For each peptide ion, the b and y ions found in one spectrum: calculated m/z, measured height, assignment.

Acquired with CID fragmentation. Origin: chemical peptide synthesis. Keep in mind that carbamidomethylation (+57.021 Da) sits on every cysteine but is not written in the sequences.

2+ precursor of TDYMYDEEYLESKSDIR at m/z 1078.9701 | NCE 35
  380.15 = 13 b3
  403.23 = 19 y3
  474.26 = 4 y8(2+)
  490.26 = 10 y4
  511.19 = 6 b4
  618.36 = 16 y5
  620.31 = 12 y10(2+)
  674.25 = 16 b5
  705.39 = 58 y6
  742.35 = 3 y12(2+)
  789.28 = 31 b6
  823.88 = 27 y13(2+)
  834.34 = 38 b13(2+)
  834.43 = 38 y7
  877.86 = 7 b14(2+)
  889.40 = 28 y14(2+)
  918.32 = 21 b7
  935.37 = 6 b15(2+)
  947.52 = 56 y8
  970.93 = 100 y15(2+)
  991.91 = 4 b16(2+)
  1028.45 = 8 y16(2+)
  1047.36 = 34 b8
  1110.58 = 42 y9
  1210.42 = 17 b9
  1239.62 = 24 y10
  1323.51 = 9 b10
  1368.66 = 56 y11
  1452.55 = 10 b11
  1483.69 = 31 y12
  1539.58 = 6 b12
  1646.75 = 22 y13
  1754.71 = 3 b14
  1777.79 = 1 y14
  1869.74 = 67 b15
  1982.82 = 5 b16

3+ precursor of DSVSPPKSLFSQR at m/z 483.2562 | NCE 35
  152.09 = 1 y2(2+)
  175.12 = 3 y1
  195.61 = 1 y3(2+)
  203.07 = 4 b2
  269.14 = 4 y4(2+)
  302.13 = 6 b3
  303.18 = 2 y2
  325.68 = 1 y5(2+)
  369.20 = 1 y6(2+)
  389.17 = 7 b4
  390.21 = 8 y3
  399.70 = 1 b8(2+)
  433.25 = 3 y7(2+)
  456.25 = 5 b9(2+)
  529.78 = 2 b10(2+)
  530.30 = 39 y9(2+)
  537.28 = 13 y4
  573.82 = 100 y10(2+)
  583.27 = 1 b6
  623.35 = 28 y11(2+)
  637.32 = 1 b12(2+)
  650.36 = 2 y5
  666.87 = 1 y12(2+)
  711.37 = 1 b7
  737.39 = 2 y6
  798.40 = 1 b8
  865.49 = 1 y7
  911.48 = 1 b9
  1058.55 = 1 b10
  1059.59 = 1 y9
  1145.58 = 1 b11

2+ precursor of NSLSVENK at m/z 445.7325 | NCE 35
  147.11 = 6 y1
  202.08 = 30 b2
  245.14 = 3 y4(2+)
  261.16 = 12 y2
  315.17 = 58 b3
  345.20 = 26 y6(2+)
  388.71 = 13 y7(2+)
  390.20 = 20 y3
  402.20 = 16 b4
  489.27 = 17 y4
  501.27 = 3 b5
  576.30 = 100 y5
  630.31 = 16 b6
  689.38 = 83 y6
  744.35 = 4 b7
  776.41 = 5 y7